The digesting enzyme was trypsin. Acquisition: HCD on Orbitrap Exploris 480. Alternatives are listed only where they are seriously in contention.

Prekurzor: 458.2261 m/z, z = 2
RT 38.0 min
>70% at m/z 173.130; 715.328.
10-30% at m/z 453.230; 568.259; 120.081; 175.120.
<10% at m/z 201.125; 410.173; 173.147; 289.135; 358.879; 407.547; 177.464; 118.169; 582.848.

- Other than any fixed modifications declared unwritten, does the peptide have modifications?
  No, none to report.

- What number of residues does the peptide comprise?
  Residues: 7.

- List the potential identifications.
  SIFDFMR
Probability: 98%

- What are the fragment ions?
    173.130 a(2)
  715.328 y(5)
  453.230 y(3)
  568.259 y(4)
  120.081 immonium F
  175.120 y(1)
  201.125 b(2)
  410.173 internal FDF
  289.135 y(2)-NH3

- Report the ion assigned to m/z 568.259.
  m/z 568.259 = y(4); the last 4 residues (DFMR), charge 1+.

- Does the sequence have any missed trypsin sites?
  None present.

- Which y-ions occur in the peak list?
  y1, y3, y4 and y5.